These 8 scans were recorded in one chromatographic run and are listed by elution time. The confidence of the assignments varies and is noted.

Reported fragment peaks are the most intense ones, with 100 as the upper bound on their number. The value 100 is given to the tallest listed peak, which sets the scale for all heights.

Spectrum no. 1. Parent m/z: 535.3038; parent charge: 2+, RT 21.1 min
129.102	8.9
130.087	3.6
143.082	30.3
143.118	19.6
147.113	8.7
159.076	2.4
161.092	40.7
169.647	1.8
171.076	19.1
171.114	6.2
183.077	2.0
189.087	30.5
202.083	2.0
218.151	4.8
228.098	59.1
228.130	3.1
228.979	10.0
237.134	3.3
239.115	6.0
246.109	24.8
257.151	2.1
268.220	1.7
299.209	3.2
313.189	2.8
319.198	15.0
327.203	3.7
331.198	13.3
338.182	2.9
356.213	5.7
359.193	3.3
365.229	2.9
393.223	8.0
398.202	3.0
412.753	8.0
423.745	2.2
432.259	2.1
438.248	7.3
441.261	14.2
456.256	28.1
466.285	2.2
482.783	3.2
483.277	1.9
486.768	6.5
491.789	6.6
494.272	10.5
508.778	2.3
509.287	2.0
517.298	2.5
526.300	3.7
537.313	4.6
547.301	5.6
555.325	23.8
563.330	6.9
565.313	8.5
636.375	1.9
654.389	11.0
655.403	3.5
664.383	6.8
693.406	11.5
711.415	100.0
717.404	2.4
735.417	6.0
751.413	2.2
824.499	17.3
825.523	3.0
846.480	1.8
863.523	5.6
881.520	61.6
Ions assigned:
147.113: y(1)
218.151: y(2)
319.198: y(3)
456.256: y(4)
555.325: y(5)
654.389: y(6)
711.415: y(7)
356.213: y(7)++
824.499: y(8)
412.753: y(8)++
881.520: y(9)
441.261: y(9)++
491.789: y(10)++
189.087: b(2)
246.109: b(3)
359.193: b(4)
751.413: b(8)
129.102: y(1)-H2O
130.087: y(1)-NH3
438.248: y(4)-H2O
537.313: y(5)-H2O
693.406: y(7)-H2O
432.259: y(9)-H2O++
482.783: y(10)-H2O++
483.277: y(10)-NH3++
171.076: b(2)-H2O
228.098: b(3)-H2O
398.202: b(5)-H2O
161.092: a(2)
331.198: a(4)
526.300: precursor-H2O++
143.118: internal GL-CO
159.076: internal TG
171.114: internal GL
237.134: internal VH
239.115: internal HT
327.203: internal GLGV
338.182: internal VHT
393.223: internal GVVH
Match: STGLGVVHTAK
Estimated confidence: high, 99%
PTMs: none
Calculated monoisotopic mass: 1068.5928 Da
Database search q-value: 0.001
Specificity: one end was not made by the enzyme
Order not shown by the fragments: none

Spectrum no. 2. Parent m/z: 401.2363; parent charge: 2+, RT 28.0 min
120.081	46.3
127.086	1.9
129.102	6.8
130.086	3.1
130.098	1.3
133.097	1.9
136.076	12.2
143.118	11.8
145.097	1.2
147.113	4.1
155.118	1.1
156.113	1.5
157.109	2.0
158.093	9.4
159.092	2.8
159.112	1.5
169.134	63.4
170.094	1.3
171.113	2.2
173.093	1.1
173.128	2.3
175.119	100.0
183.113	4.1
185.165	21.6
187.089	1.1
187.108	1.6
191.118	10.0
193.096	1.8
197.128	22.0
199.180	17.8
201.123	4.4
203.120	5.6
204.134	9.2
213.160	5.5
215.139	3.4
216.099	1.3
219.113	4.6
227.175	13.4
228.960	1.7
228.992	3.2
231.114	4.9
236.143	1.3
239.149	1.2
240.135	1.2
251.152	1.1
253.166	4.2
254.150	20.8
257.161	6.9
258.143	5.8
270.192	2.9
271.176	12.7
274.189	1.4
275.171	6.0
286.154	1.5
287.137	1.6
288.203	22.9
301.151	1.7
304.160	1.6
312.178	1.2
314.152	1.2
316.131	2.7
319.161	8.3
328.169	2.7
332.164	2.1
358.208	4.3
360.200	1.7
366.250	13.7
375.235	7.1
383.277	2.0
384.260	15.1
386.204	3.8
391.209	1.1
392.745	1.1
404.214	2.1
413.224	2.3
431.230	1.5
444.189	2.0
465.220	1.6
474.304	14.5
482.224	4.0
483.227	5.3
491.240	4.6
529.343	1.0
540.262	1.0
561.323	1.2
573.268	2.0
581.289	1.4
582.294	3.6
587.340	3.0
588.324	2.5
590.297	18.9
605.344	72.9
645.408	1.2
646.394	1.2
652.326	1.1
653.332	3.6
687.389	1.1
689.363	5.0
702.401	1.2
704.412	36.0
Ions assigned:
175.119: y(1)
274.189: y(2)
375.235: y(3)
474.304: y(4)
605.344: y(5)
704.412: y(6)
197.128: b(2)
328.169: b(3)
157.109: y(1)-H2O
158.093: y(1)-NH3
257.161: y(2)-NH3
358.208: y(3)-NH3
588.324: y(5)-NH3
687.389: y(6)-NH3
169.134: a(2)
173.128: internal VT-CO
183.113: internal VT-H2O
201.123: internal VT
203.120: internal VM-CO
231.114: internal VM
314.152: internal MVT-H2O
332.164: internal MVT
431.230: internal VMVT
Match: PVMVTVR
Estimated confidence: high, 99%
PTMs: none
Calculated monoisotopic mass: 800.4578 Da
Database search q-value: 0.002
Order not shown by the fragments: none

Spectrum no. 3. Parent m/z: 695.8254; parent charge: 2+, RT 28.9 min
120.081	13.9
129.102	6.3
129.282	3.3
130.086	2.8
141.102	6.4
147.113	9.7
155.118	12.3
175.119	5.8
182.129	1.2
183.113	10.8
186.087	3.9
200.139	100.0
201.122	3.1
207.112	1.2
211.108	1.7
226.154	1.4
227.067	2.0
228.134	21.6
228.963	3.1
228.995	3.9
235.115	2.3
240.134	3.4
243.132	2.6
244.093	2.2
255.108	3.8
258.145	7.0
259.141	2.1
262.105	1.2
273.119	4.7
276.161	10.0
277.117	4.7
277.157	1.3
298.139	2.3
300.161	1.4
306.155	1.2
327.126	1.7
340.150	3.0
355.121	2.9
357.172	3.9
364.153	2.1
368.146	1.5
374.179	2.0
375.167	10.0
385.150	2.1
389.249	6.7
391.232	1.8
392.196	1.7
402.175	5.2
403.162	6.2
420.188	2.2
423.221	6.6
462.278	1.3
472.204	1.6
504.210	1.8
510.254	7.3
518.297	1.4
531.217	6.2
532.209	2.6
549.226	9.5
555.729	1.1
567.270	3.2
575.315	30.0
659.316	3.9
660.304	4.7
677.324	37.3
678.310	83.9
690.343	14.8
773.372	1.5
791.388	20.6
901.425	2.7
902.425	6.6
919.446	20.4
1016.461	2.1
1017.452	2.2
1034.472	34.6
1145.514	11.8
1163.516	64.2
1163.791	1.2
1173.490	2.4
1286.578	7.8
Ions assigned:
175.119: y(1)
518.297: y(4)
575.315: y(5)
690.343: y(6)
791.388: y(7)
919.446: y(8)
1034.472: y(9)
1163.516: y(10)
228.134: b(2)
357.172: b(3)
472.204: b(4)
259.141: y(2)-NH3
773.372: y(7)-H2O
901.425: y(8)-H2O
902.425: y(8)-NH3
1016.461: y(9)-H2O
1017.452: y(9)-NH3
1145.514: y(10)-H2O
211.108: b(2)-NH3
340.150: b(3)-NH3
200.139: a(2)
183.113: internal VT-H2O
201.122: internal VT
243.132: internal IE
244.093: internal DQ
Match: NIEDQTDGE[Methyl]VTR
Estimated confidence: low, 55%

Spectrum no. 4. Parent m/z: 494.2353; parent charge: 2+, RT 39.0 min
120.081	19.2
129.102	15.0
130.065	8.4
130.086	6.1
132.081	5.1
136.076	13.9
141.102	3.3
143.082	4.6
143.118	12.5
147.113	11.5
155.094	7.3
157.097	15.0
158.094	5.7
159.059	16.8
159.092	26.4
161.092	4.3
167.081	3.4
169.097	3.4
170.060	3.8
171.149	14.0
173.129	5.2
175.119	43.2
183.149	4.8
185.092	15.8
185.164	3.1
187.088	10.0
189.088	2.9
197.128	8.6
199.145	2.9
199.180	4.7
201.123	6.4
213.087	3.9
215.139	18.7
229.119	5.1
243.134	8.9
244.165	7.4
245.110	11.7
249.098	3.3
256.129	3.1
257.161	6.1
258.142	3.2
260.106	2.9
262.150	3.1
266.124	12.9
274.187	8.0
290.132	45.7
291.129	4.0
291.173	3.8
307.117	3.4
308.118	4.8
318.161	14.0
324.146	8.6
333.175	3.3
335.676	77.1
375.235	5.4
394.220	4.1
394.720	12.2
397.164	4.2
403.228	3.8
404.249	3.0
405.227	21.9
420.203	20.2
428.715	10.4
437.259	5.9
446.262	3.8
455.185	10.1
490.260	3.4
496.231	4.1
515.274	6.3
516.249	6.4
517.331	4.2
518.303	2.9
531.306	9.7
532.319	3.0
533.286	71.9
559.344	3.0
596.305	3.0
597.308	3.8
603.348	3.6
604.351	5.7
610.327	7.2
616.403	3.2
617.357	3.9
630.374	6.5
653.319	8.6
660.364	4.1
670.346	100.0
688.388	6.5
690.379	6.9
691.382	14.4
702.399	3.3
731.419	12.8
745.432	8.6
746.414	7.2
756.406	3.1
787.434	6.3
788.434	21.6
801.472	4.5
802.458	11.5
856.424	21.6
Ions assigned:
175.119: y(1)
274.187: y(2)
405.227: y(3)
533.286: y(4)
670.346: y(5)
335.676: y(5)++
856.424: y(6)
428.715: y(6)++
455.185: b(3)
158.094: y(1)-NH3
257.161: y(2)-NH3
515.274: y(4)-H2O
653.319: y(5)-NH3
420.203: y(6)-NH3++
290.132: a(2)
260.106: internal QM
266.124: internal HQ
324.146: internal WH
397.164: internal HQM
496.231: internal HQMV
159.092: immonium W
Match: MWHQMVR
Estimated confidence: high, 99%
PTMs: none
Calculated monoisotopic mass: 986.4579 Da
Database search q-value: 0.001
Specificity: one end was not made by the enzyme
Order not shown by the fragments: none

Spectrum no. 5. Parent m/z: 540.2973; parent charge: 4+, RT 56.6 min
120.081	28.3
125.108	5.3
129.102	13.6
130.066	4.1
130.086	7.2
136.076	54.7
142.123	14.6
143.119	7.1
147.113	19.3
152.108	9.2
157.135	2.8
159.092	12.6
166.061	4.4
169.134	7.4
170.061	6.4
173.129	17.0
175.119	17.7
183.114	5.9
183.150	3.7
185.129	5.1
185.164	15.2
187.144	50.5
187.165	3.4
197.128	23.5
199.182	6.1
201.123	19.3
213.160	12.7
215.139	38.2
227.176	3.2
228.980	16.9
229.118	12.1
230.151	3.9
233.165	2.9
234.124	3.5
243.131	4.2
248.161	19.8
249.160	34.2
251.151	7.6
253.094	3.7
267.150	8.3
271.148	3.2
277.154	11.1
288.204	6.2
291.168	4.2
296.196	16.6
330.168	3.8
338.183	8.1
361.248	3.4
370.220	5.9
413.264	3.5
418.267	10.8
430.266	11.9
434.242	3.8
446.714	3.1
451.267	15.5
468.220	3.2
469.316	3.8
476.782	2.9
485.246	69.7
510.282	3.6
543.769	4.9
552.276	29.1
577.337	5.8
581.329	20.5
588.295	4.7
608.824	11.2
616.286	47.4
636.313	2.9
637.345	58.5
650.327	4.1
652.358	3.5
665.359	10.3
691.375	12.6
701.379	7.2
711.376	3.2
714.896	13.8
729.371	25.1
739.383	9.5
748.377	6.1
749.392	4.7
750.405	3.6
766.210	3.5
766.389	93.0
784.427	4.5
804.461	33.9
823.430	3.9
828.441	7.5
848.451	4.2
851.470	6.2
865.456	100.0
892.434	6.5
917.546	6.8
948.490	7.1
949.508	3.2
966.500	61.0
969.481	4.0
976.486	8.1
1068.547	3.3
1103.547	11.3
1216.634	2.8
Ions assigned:
147.113: y(1)
248.161: y(2)
361.248: y(3)
418.267: y(4)
581.329: y(5)
291.168: y(5)++
851.470: y(8)
1103.547: y(10)
552.276: y(10)++
1216.634: y(11)
608.824: y(11)++
665.359: y(12)++
714.896: y(13)++
271.148: b(2)
370.220: b(3)
485.246: b(4)
243.131: b(4)++
616.286: b(5)
729.371: b(6)
828.441: b(7)
739.383: b(13)++
129.102: y(1)-H2O
130.086: y(1)-NH3
230.151: y(2)-H2O
201.123: y(4)-NH3++
543.769: y(10)-NH3++
468.220: b(4)-NH3
234.124: b(4)-H2O++
588.295: a(5)
701.379: a(6)
185.164: internal LV-CO
187.144: internal LT-CO
197.128: internal LT-H2O
199.182: internal IL-CO
213.160: internal LV
215.139: internal LT
227.176: internal IL
251.151: internal LH
253.094: internal HD
136.076: immonium Y
Match: RNVDMLVILHDNGVYGLTK selected as M+1
Estimated confidence: fairly high, 90%
PTMs: none
Calculated monoisotopic mass: 2156.1412 Da
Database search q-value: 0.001
Order not shown by the fragments: R1-N2, H10-D11, N12-G13

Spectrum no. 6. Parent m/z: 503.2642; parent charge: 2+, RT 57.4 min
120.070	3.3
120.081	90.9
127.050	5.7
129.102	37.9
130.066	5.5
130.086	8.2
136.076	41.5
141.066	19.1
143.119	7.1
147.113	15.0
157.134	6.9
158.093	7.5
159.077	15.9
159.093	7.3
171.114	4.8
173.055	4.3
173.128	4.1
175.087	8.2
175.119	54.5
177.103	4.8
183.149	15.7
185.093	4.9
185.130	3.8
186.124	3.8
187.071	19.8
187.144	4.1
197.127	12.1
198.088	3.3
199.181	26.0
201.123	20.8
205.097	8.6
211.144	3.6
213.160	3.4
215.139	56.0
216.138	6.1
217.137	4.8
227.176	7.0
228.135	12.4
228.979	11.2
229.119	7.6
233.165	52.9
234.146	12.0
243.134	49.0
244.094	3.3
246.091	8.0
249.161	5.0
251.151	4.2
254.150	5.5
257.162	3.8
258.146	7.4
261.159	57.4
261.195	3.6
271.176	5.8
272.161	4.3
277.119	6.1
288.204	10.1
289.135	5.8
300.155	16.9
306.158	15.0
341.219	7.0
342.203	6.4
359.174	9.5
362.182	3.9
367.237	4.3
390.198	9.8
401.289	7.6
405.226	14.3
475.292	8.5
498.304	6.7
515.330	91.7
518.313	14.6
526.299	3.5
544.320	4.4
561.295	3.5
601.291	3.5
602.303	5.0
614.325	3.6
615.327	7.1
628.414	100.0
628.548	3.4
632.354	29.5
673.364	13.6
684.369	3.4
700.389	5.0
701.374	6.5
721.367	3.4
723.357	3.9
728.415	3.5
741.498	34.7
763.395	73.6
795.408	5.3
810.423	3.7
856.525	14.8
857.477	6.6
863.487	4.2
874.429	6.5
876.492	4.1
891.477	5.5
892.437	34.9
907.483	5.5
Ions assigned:
175.119: y(1)
306.158: y(2)
405.226: y(3)
518.313: y(4)
632.354: y(5)
763.395: y(6)
892.437: y(7)
243.134: b(2)
158.093: y(1)-NH3
289.135: y(2)-NH3
615.327: y(5)-NH3
874.429: y(7)-H2O
215.139: a(2)
359.174: internal MNL
Match: LEMNLVMR
Estimated confidence: high, 99%
PTMs: none
Calculated monoisotopic mass: 1004.5147 Da
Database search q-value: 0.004
Specificity: one end was not made by the enzyme
Order not shown by the fragments: none

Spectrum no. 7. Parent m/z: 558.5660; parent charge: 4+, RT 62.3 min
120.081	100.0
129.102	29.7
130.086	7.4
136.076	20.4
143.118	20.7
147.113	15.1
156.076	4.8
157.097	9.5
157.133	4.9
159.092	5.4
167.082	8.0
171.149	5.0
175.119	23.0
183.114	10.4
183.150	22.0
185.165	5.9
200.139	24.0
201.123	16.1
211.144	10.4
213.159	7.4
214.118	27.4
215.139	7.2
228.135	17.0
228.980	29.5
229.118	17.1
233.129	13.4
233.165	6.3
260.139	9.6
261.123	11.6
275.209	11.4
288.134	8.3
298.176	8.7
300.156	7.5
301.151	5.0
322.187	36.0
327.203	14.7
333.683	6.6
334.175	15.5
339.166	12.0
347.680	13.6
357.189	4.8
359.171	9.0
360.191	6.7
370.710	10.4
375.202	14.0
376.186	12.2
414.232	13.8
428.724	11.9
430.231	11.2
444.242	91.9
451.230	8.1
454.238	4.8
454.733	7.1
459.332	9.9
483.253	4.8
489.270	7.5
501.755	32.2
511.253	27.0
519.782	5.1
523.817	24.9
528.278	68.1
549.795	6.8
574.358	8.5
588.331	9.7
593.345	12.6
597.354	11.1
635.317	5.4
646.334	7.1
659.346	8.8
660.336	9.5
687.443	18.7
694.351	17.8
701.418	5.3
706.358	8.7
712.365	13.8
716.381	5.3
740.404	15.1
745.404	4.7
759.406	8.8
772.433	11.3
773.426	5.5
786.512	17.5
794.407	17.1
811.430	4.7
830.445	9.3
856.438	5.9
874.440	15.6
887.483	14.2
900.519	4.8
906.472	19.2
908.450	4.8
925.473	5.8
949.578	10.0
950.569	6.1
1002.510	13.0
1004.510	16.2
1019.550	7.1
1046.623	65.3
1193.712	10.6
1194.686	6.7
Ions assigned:
147.113: y(1)
275.209: y(2)
459.332: y(4)
574.358: y(5)
687.443: y(6)
786.512: y(7)
949.578: y(8)
1046.623: y(9)
523.817: y(9)++
1193.712: y(10)
597.354: y(10)++
414.232: b(4)
528.278: b(5)
712.365: b(7)
811.430: b(8)
925.473: b(9)
519.782: b(10)++
129.102: y(1)-H2O
130.086: y(1)-NH3
900.519: y(16)-H2O++
511.253: b(5)-NH3
694.351: b(7)-H2O
347.680: b(7)-H2O++
794.407: b(8)-NH3
908.450: b(9)-NH3
454.238: b(9)-H2O++
454.733: b(9)-NH3++
300.156: internal LDA
301.151: internal SVN
327.203: internal VNL
360.191: internal PYV
375.202: internal NLF
659.346: internal PYVLDA
120.081: immonium F
136.076: immonium Y
Match: K[Methyl]AAENPSVNLFPYVLDAIKK
Estimated confidence: low, 45%
Alternatives: KAAE[Methyl]NPSVNLFPYVLDAIKK [low, 40%]

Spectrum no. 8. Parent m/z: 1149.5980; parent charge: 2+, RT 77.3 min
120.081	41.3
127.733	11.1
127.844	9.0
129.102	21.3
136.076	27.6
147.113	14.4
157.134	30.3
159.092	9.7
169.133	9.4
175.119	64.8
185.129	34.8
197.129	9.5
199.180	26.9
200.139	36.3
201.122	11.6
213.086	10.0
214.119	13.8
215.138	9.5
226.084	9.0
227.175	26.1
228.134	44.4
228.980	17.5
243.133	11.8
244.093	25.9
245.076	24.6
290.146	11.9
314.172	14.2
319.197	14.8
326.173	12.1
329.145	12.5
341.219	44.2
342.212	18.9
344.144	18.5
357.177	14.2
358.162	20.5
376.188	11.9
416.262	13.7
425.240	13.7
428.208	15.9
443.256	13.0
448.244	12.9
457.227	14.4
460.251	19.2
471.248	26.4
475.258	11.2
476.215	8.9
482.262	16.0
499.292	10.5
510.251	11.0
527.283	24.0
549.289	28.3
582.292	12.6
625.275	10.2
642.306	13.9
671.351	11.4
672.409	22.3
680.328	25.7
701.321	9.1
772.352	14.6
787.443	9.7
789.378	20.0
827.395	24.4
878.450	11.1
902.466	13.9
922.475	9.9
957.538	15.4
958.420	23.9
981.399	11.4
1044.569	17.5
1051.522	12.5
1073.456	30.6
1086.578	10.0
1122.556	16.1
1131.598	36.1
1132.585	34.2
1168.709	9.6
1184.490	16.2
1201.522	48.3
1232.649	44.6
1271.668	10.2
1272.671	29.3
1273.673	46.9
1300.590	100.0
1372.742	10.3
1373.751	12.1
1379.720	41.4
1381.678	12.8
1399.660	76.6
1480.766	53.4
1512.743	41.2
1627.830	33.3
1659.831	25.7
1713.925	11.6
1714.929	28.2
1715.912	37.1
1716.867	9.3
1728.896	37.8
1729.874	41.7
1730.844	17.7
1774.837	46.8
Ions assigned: nothing assigned
Match: no confident match

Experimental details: Protease: trypsin. Setup: Orbitrap Exploris 480, HCD.